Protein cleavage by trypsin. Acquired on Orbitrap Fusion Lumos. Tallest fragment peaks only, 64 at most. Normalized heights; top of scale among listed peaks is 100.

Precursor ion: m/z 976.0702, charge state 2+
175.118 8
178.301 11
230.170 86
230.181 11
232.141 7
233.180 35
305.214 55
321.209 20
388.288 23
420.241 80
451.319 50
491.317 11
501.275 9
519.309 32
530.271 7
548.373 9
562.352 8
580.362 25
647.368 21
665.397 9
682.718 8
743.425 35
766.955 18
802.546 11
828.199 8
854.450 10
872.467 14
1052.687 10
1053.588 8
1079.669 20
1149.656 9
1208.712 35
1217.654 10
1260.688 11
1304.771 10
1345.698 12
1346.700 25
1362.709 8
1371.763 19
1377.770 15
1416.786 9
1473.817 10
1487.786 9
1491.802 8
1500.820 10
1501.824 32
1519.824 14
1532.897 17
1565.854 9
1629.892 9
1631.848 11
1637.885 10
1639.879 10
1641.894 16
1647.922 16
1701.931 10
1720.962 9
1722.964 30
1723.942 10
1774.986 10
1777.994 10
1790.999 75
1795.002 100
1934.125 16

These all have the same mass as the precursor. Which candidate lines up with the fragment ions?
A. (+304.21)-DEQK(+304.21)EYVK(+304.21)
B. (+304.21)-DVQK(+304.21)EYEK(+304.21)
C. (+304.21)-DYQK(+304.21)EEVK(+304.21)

Candidate B, (+304.21)-DVQK(+304.21)EYEK(+304.21). Number of matched b and y ions: 3 for A, 12 for B and 3 for C.

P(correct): 99%
Peak annotations: 305.21: tag ion, 420.24: b1, 451.32: y1, 491.32: a2, 519.31: b2, 562.35: y2-H2O, 580.36: y2, 647.37: b3, 743.43: y3, 854.45: y4-H2O, 872.47: y4, 1079.67: b4, 1208.71: b5, 1304.77: y5, 1371.76: b6, 1500.82: b7